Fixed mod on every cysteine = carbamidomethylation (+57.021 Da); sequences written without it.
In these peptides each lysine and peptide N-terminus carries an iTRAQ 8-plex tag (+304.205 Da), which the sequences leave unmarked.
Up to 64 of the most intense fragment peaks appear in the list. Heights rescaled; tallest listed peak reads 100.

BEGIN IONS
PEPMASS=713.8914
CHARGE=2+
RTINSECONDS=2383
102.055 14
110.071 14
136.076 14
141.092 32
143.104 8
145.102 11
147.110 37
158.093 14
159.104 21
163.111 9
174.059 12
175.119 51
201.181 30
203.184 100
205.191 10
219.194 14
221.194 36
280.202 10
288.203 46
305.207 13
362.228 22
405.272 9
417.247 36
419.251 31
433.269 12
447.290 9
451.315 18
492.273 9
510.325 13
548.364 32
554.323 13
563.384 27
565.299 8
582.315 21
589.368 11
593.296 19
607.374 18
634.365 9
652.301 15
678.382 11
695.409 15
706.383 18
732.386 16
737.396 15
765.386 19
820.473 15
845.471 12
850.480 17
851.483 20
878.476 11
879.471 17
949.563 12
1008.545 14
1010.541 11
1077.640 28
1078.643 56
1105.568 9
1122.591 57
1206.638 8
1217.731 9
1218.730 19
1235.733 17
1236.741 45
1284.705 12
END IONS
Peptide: NYITVDELR, firm
PTMs: only the fixed ones | Calculated monoisotopic mass: 1425.7770 Da | Error: -6.2 ppm | Explained intensity: 26% | Backbone bonds with an ion: 6 of 8 | Neutral mass: 1425.768 Da
Explained peaks: y1 +R (175.119), y2 +L (288.203), y3 +E (417.247), y6 +TVD (732.386), y7 +I (845.471), y8 +Y (1008.545), b1 +N (419.251), b2 +Y (582.315), b3 +I (695.409), b6 +TVD (1010.541), y1-NH3 (158.093), b2-NH3 (565.299), b3-NH3 (678.382), b5-NH3 (878.476), a2 (554.323), imm. E (102.055), imm. Y (136.076)

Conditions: The sample was prepared from Capra hircus. The sample: strain: Anhui white goat; material: ovary; itraq mix: prepubertal and pubertal ovaries. The proteins had been digested by trypsin. Note that the instrument was Q Exactive HF.